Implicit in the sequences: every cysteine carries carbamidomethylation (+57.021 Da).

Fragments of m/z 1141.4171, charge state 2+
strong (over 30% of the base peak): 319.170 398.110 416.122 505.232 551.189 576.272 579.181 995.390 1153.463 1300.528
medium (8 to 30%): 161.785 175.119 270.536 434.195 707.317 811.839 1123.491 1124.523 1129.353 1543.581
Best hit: [-17.0265]-QCSGYCENFGTCQMAADGSR (0.99)
Calculated mass: 2280.8293 Da
Precursor error: -4.2 ppm
Explained intensity: 83%
Cleavages seen: 11 of 19
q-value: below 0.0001
Taxon: Homo sapiens
Identified fragments: y3 319.17, y11 1153.46, y12 1300.53, b4-H2O 398.11, y9 995.39, b4 416.12, y6 576.27, b5 579.18, y5 505.23, a5 551.19, y4 434.20, y1 175.12, b9 1129.35, y7 707.32

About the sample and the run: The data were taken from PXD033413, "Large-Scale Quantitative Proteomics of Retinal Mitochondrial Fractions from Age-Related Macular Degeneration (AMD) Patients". The sample comes from Homo sapiens. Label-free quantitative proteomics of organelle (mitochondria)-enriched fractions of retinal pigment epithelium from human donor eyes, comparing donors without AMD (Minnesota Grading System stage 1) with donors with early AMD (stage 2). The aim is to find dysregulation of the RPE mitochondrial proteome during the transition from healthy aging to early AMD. Sample details: material: retinal pigment epithelium, organelle-enriched fraction; clinical group: early AMD (Minnesota Grading System stage 2). Peptides were produced with trypsin as the protease. Instrument | Orbitrap Fusion Lumos.